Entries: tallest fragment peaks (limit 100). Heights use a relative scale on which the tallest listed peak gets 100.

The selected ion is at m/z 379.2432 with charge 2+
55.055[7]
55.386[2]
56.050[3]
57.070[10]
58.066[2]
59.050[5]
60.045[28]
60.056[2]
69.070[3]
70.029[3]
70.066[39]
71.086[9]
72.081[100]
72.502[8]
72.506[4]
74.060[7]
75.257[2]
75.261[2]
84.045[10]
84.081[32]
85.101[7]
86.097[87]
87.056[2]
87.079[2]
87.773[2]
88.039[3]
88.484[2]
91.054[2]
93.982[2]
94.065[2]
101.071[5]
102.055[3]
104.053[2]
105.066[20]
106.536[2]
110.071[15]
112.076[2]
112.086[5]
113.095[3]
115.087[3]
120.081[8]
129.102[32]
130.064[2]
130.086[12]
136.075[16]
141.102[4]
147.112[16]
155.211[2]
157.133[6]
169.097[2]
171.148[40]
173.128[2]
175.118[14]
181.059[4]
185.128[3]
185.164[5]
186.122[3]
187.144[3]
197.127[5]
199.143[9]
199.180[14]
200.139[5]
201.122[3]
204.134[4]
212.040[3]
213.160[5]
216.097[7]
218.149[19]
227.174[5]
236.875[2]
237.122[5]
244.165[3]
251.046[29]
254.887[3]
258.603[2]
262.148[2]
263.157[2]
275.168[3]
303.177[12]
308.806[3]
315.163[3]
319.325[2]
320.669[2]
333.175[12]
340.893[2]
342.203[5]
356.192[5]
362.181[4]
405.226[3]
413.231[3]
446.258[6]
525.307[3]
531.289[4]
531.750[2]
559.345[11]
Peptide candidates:
- VVLLDAK - 98%
Share of listed intensity explained: 47%
From protein: MPN domain-containing protein (NITMOv2_2056, A0A0K2GC03)
Organism: Nitrospira moscoviensis
Measured neutral mass: 756.472 Da
Interpreted peaks:
| m/z | ion |
|---|---|
| 72.08 | immonium V |
| 86.10 | immonium L/I |
| 171.15 | a2+ |
| 129.10 | y1-H2O+ |
| 84.08 | immonium K-NH3 |
| 218.15 | y2+ |
| 147.11 | y1+ |
| 130.09 | y1-NH3+ |
| 333.18 | y3+ |
| 559.35 | y5+ |
| 199.14 | b2+ |
| 446.26 | y4+ |
| 342.20 | internal-LLD |
| 200.14 | y2-H2O+ |
| 315.16 | y3-H2O+ |
| 201.12 | y2-NH3+ |
| 88.04 | immonium D |

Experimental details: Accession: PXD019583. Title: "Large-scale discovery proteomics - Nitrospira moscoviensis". The sample analysed here came from Nitrospira moscoviensis. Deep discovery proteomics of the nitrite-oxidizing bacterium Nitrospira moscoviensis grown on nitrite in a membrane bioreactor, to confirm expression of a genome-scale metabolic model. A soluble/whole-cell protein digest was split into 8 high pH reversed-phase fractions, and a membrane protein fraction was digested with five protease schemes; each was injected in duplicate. Sample details: run type: fraction series; strain: M-1; genome: NZ_CP011801.1; material: cells; medium: NOB mineral salts medium with nitrite; setting: membrane bioreactor, steady state; extract: soluble protein fraction, high pH reversed-phase fractionated; fraction: high pH fraction 3. The enzyme used for digestion was trypsin. Source instrument: Q Exactive.